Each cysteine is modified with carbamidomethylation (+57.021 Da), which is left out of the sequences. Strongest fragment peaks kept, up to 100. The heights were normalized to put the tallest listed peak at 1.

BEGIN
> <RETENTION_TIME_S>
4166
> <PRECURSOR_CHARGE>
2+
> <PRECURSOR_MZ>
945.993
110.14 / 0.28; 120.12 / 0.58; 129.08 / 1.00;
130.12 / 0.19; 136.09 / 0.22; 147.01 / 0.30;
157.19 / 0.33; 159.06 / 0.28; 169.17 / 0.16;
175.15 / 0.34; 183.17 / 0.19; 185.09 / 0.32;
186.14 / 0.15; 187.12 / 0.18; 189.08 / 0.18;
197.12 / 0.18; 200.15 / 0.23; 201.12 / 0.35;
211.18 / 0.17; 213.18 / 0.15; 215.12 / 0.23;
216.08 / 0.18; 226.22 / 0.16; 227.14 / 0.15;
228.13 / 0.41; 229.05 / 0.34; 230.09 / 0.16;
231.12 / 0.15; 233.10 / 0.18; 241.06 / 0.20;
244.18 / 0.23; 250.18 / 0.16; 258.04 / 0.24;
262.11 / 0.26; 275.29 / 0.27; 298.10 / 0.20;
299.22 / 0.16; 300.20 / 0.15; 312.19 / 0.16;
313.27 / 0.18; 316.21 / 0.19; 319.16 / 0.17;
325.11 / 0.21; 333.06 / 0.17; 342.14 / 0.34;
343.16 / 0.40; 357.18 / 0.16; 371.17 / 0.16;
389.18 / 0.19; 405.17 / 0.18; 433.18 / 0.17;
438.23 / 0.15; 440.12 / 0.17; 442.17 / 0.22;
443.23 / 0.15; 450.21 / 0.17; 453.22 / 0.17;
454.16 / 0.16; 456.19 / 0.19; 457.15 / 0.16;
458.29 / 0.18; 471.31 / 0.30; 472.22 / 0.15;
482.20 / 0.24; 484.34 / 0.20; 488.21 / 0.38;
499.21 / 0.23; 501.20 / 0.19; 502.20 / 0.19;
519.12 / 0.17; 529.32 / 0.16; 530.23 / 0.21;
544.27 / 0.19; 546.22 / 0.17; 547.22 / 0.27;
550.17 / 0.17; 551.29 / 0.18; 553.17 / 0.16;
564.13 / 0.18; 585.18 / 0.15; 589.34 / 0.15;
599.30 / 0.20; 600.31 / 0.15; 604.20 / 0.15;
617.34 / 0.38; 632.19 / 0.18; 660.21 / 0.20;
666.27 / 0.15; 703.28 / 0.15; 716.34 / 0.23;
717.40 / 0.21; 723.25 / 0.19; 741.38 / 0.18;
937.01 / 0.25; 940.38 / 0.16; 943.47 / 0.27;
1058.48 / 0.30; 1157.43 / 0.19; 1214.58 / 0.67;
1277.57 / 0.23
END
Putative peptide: MGFNNLGVDNLVENVKK [0.99]
PTMs: none
Matched intensity: 25%
Bond coverage: 10 of 16
Peak annotations:
m/z 120.12: imm F
m/z 129.08: y1-H2O
m/z 147.01: y1
m/z 189.08: b2
m/z 357.18: y3-NH3
m/z 450.21: b4
m/z 488.21: y4
m/z 546.22: b5-H2O
m/z 564.13: b5
m/z 617.34: y5
m/z 660.21: b6-NH3
m/z 716.34: y6
m/z 937.01: precursor-H2O^2+
m/z 943.47: y8
m/z 1058.48: y9
m/z 1157.43: b11-H2O or y10
m/z 1214.58: y11

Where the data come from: The sample was sourced from Salmonella phage SPN3US. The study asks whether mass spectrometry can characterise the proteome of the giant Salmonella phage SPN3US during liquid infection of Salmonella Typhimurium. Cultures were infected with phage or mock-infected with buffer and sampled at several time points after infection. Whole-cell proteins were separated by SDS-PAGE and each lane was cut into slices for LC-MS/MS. Conditions of this sample: material: cells; medium: M9CA medium with glucose. Protease for the digest: trypsin. These spectra were measured on Orbitrap Fusion Lumos. Fragments were measured at unit resolution, so match them within 0.5 m/z.